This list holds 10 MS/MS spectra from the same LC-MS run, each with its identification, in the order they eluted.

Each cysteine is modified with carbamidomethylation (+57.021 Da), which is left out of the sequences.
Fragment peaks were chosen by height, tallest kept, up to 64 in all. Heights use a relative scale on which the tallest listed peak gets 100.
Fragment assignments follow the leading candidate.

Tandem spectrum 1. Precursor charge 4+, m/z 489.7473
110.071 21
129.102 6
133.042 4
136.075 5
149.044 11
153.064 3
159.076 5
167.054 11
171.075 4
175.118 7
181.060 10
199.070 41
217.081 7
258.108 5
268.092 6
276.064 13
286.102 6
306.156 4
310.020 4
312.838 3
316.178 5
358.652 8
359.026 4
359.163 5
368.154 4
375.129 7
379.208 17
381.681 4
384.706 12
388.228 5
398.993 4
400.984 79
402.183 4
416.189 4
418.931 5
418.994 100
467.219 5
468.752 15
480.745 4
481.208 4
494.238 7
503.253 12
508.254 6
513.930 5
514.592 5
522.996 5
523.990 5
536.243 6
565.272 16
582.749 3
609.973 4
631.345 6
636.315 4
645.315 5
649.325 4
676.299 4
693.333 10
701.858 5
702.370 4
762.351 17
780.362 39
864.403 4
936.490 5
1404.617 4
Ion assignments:
y1+ +R: 175.118
y3+ +NV: 388.228
y4+ +D: 503.253
y5+ +K: 631.345
y5++: 316.178
y6++ +H: 384.706
y8+ +PA: 936.490
y8++: 468.752
y8+++: 312.838
y11++ +ESH: 645.315
y12++ +L: 701.858
y13+++ +H: 513.930
b2+ +ES: 217.081
y11-H2O++: 636.315
b2-H2O+: 199.070
b3-H2O+: 286.102
b5-H2O+: 536.243
b6-H2O+: 649.325
int(HPA): 306.156
int(HLES): 467.219
H immonium: 110.071
Proposed peptide: ESSLHLESHPAHKDNVR
Reliability: high, 99%
Mods: none; Intensity explained: 28%; Backbone bonds with an ion: 10 of 16

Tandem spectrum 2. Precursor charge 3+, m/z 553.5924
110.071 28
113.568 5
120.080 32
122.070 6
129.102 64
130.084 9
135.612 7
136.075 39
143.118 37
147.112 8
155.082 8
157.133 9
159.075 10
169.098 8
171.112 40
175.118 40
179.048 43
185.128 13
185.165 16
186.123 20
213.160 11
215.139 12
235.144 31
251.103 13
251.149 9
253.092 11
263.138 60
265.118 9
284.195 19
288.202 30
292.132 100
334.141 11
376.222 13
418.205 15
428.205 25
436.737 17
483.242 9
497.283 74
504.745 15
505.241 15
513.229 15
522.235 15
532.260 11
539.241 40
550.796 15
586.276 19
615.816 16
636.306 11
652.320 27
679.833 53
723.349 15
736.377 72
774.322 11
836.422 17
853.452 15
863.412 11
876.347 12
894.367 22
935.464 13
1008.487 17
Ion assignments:
y1+ +K: 147.112
y7+: 894.367
b2+ +HL: 251.149
b4+ +CQ: 539.241
b5+ +L: 652.320
b8+ +IEN: 1008.487
b8++: 504.745
y1-H2O+: 129.102
y1-NH3+: 130.084
y7-H2O+: 876.347
H immonium: 110.071
Proposed peptide: HLCQLIENCNTEK
Reliability: fairly high, 90%
Mods: only the fixed ones; Intensity explained: 18%; Backbone bonds with an ion: 6 of 12

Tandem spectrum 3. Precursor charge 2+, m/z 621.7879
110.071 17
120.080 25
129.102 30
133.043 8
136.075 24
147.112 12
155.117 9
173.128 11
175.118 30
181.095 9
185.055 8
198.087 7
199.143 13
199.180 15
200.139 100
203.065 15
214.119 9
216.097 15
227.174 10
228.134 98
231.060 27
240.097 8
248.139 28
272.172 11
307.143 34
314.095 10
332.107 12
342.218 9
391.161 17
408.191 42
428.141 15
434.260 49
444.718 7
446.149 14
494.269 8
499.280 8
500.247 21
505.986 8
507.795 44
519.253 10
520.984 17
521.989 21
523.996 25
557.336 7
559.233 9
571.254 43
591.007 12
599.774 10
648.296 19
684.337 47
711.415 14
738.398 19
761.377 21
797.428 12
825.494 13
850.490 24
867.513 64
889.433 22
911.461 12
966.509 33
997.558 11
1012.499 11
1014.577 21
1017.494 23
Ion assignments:
y1+ +K: 147.112
y2+ +C: 307.143
y3+ +T: 408.191
y4+ +Y: 571.254
y5+ +L: 684.337
y6+ +I: 797.428
y7+ +N: 911.461
y8+ +T: 1012.499
b2+ +DD: 231.060
b3+ +T: 332.107
b4+ +N: 446.149
b5+ +I: 559.233
y1-H2O+: 129.102
y3-NH3+: 391.161
b3-H2O+: 314.095
b4-H2O+: 428.141
a2+: 203.065
C(cam) immonium: 133.043
Y immonium: 136.075
Proposed peptide: DDTNILYTCK
Reliability: high, 99%
Mods: only the fixed ones; Intensity explained: 29%; Backbone bonds with an ion: 8 of 9

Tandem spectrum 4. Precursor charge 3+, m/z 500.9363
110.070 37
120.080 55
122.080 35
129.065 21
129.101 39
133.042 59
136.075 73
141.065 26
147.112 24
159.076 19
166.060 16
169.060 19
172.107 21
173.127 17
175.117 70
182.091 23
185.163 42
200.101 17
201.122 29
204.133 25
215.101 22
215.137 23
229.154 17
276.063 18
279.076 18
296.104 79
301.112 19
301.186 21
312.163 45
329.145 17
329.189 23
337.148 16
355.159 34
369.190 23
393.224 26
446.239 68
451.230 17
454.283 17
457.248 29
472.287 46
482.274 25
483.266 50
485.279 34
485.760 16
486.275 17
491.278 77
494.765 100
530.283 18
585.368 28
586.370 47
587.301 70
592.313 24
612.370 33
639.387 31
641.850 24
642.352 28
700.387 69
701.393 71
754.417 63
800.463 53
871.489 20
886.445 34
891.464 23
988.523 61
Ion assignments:
y1+ +R: 175.117
y5+: 639.387
y6+ +D: 754.417
y7+ +H: 891.464
y7++: 446.239
y8+ +P: 988.523
y8++: 494.765
b3+ +AND: 301.112
y8-H2O++: 485.760
b2-NH3+: 169.060
int(NDV): 329.145
H immonium: 110.070
Proposed peptide: ANDVIPHDTLHLR
Reliability: high, 99%
Mods: none; Intensity explained: 23%; Backbone bonds with an ion: 6 of 12
Likely co-fragmented peptide: CYECGELGHFAR (3+, m/z 500.21): y3+ 393.224, y5+ 587.301, y6+ 700.387, y8+ 886.445

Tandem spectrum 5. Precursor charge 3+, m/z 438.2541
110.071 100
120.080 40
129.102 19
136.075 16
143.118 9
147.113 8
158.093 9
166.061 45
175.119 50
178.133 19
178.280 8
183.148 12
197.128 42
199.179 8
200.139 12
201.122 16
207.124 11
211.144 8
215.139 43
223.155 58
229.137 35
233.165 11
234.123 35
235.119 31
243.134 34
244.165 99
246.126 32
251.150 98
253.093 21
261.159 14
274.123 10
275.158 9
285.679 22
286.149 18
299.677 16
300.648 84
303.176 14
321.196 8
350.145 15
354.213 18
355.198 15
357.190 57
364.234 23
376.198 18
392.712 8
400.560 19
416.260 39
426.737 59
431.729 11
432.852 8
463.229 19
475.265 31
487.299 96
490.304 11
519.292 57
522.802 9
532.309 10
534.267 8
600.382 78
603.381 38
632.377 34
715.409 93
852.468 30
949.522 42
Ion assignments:
y1+ +R: 175.119
y2+ +Q: 303.176
y3+ +L: 416.260
y4+ +A: 487.299
y5+ +L: 600.382
y6+ +D: 715.409
y7+ +H: 852.468
y7++: 426.737
y8+ +P: 949.522
y8++: 475.265
y10+++ +HL: 400.560
b2+ +LH: 251.150
b3+ +L: 364.234
b5++ +PH: 299.677
b6++ +D: 357.190
y1-NH3+: 158.093
y2-NH3+: 286.149
y9-H2O++: 522.802
a2+: 223.155
int(LP-CO): 183.148
int(PH-CO): 207.124
int(LP): 211.144
int(PH): 235.119
int(HD): 253.093
int(PHD): 350.145
int(LPHD): 463.229
int(PHDLA): 534.267
H immonium: 110.071
Proposed peptide: LHLPHDLALQR
Reliability: high, 99%
Mods: none; Intensity explained: 54%; Backbone bonds with an ion: 10 of 10

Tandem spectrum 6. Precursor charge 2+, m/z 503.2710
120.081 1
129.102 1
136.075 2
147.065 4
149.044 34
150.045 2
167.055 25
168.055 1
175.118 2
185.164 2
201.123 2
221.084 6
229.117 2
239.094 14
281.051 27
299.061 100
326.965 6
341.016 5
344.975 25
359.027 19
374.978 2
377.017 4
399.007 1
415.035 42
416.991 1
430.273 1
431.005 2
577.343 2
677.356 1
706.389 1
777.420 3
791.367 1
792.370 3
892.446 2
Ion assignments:
y1+ +R: 175.118
y4+ +GVV: 430.273
y5+ +F: 577.343
y6+ +E: 706.389
y7+ +A: 777.420
y8+ +D: 892.446
b2+ +LD: 229.117
a2+: 201.123
F immonium: 120.081
Proposed peptide: LDAEFGVVR
Reliability: fairly high, 90%
Mods: none; Intensity explained: 5%; Backbone bonds with an ion: 6 of 8

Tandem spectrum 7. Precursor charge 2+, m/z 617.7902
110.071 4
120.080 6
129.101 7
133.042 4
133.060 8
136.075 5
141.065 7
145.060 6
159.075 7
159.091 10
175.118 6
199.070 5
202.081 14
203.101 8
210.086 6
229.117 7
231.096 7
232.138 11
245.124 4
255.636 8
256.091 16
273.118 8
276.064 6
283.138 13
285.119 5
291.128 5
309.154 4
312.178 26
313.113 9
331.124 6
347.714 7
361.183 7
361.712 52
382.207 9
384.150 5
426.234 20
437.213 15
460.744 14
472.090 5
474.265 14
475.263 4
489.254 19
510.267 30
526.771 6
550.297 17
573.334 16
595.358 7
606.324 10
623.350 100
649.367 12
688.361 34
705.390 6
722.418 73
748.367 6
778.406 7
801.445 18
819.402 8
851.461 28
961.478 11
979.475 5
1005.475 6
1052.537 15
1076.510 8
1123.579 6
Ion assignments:
y1+ +R: 175.118
y2+ +G: 232.138
y3+ +E: 361.183
y4+ +L: 474.265
y5+ +V: 573.334
y6+ +D: 688.361
y7+ +L: 801.445
y8+ +C: 961.478
y9+ +D: 1076.510
b2+ +GT: 159.075
b2-H2O+: 141.065
b3-H2O+: 256.091
C(cam) immonium: 133.042
Proposed peptide: GTDCLDVLEGR
Reliability: high, 99%
Mods: only the fixed ones; Intensity explained: 19%; Backbone bonds with an ion: 9 of 10; Taxon: Arabidopsis thaliana

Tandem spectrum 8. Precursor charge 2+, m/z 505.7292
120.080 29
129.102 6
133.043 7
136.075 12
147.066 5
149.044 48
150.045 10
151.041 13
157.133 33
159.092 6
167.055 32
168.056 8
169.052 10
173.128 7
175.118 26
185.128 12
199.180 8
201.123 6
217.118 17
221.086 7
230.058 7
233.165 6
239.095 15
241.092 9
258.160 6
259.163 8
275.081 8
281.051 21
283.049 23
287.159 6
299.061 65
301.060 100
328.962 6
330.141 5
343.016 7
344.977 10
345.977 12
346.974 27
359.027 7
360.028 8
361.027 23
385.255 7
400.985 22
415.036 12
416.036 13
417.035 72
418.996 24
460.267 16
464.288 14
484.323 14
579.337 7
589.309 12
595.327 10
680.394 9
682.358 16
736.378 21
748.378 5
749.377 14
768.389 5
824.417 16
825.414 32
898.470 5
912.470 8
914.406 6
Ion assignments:
y1+ +R: 175.118
y3+ +WV: 460.267
y4+ +E: 589.309
y5+ +F: 736.378
b2+ +CN: 275.081
a1+: 133.043
F immonium: 120.080
W immonium: 159.092
Proposed peptide: CNFEWVR
Reliability: fairly high, 90%
Mods: only the fixed ones; Intensity explained: 12%; Backbone bonds with an ion: 4 of 6

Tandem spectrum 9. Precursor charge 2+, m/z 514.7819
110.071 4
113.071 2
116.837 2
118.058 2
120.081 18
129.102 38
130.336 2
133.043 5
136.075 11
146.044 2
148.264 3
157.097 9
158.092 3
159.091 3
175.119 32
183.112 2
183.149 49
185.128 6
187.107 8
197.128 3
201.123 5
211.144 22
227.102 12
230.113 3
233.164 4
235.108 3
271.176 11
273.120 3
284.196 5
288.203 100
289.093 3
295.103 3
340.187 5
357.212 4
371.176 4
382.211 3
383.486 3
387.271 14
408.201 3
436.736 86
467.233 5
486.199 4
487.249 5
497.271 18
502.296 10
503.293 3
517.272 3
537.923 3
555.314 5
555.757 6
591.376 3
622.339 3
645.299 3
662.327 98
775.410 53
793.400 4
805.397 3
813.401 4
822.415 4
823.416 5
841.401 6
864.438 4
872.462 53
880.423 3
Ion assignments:
y1+ +R: 175.119
y2+ +L: 288.203
y3+ +V: 387.271
y4+ +D: 502.296
y5+ +C: 662.327
y6+ +L: 775.410
y7+ +P: 872.462
y7++: 436.736
b2+ +GV: 157.097
y1-NH3+: 158.092
y2-NH3+: 271.176
y5-NH3+: 645.299
a2+: 129.102
int(PL-CO): 183.149
int(VP): 197.128
int(PL): 211.144
int(PLC): 371.176
int(PLCD): 486.199
C(cam) immonium: 133.043
Proposed peptide: GVPLCDVLR
Reliability: high, 99%
Mods: only the fixed ones; Intensity explained: 74%; Backbone bonds with an ion: 7 of 8

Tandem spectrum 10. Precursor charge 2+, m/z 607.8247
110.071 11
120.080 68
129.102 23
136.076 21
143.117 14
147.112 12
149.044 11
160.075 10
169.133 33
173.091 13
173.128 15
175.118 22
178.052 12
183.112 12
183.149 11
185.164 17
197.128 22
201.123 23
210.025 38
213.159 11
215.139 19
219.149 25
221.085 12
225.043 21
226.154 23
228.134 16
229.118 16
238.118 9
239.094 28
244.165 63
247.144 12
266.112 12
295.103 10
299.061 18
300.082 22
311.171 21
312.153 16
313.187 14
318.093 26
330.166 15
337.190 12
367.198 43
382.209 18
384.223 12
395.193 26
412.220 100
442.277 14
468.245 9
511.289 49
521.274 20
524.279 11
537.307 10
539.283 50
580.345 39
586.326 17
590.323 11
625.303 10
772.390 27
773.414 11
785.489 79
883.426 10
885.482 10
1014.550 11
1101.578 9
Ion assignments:
y1+ +K: 147.112
y2+ +P: 244.165
y7+: 885.482
b2+ +LS: 201.123
b3+ +E: 330.166
y1-H2O+: 129.102
y2-H2O+: 226.154
b2-H2O+: 183.112
b3-H2O+: 312.153
a2+: 173.128
Proposed peptide: LSELWNIDPK
Reliability: high, 99%
Mods: none; Intensity explained: 15%; Backbone bonds with an ion: 4 of 9

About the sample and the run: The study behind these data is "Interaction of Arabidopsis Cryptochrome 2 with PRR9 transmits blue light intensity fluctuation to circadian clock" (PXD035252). The sample is from Arabidopsis thaliana. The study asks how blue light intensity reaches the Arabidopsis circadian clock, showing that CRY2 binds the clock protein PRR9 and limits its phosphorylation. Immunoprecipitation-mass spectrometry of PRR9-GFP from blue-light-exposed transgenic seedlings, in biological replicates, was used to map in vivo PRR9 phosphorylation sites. Two-week-old PRR9:PRR9-GFP seedlings, 5 h blue light; GFP-Trap immunoprecipitation, on-bead trypsin digestion; 20 cm EASY-Spray C18 nanoLC, 75 min gradient; Orbitrap Fusion Lumos DDA with HCD; Proteome Discoverer 2.4 with phosphorylation as variable modification. The sample: genotype: PRR9:PRR9-GFP transgenic; material: seedlings; treatment: blue light 40 µmol m-2 s-1; time: 5 h blue light from ZT0 (ZT5); medium: MS medium with 3% sucrose; extract: GFP-Trap immunoprecipitation of PRR9-GFP, on-bead trypsin digest. Protease for the digest: trypsin. Spectra were recorded on Orbitrap Fusion Lumos using HCD fragmentation.